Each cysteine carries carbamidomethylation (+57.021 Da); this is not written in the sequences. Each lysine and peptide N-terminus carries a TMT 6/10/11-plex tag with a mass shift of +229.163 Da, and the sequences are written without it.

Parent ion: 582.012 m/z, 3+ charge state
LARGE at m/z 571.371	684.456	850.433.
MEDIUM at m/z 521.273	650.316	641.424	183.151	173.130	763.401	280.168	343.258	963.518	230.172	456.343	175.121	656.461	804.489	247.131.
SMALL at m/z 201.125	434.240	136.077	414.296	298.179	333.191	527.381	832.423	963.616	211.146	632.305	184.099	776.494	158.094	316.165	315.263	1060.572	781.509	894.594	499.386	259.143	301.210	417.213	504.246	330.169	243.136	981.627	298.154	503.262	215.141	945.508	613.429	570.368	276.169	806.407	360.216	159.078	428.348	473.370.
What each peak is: 175.121 -> y1 +R; 276.169 -> y2 +T; 333.191 -> y3 +G; 434.240 -> y4 +T; 521.273 -> y5 +S; 650.316 -> y6 +E; 763.401 -> y7 +L; 850.433 -> y8 +S; 963.518 -> y9 +I; 1060.572 -> y10 +P; 343.258 -> b1 +L; 456.343 -> b2 +I; 571.371 -> b3 +D; 684.456 -> b4 +I; 781.509 -> b5 +P; 894.594 -> b6 +I; 981.627 -> b7 +S; 158.094 -> y1-NH3; 259.143 -> y2-NH3; 316.165 -> y3-NH3; 417.213 -> y4-NH3; 503.262 -> y5-H2O; 504.246 -> y5-NH3; 632.305 -> y6-H2O; 832.423 -> y8-H2O; 945.508 -> y9-H2O; 963.616 -> b7-H2O; 315.263 -> a1; 428.348 -> a2; 656.461 -> a4; 159.078 -> TG internal; 173.130 -> IS-CO internal; 183.151 -> IP-CO internal; 201.125 -> IS internal; 211.146 -> IP internal; 215.141 -> LE-CO internal; 243.136 -> LE internal; 280.168 -> PIS-H2O internal; 298.179 -> PIS internal; 330.169 -> SLE internal; 230.172 -> cleaved tag
First choice: LIDIPISLESTGTR
Confidence in the match: confident, 99%
Theoretical neutral mass: 1742.9981 Da
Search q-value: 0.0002
Protein: ATPase AAA-type core domain-containing protein (Dhaf_4680, B8FXS6)
Observed mass: 1743.014 Da
Order not shown by the fragments: none

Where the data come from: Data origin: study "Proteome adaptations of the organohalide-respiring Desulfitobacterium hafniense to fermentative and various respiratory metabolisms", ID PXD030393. The material is from Desulfitobacterium hafniense DCB-2. The sample: strain: DCB-2; material: cells; extract: OFF-Gel peptide fraction; fraction: 01. Proteins were proteolysed with trypsin. Measured on Orbitrap Fusion Lumos (HCD).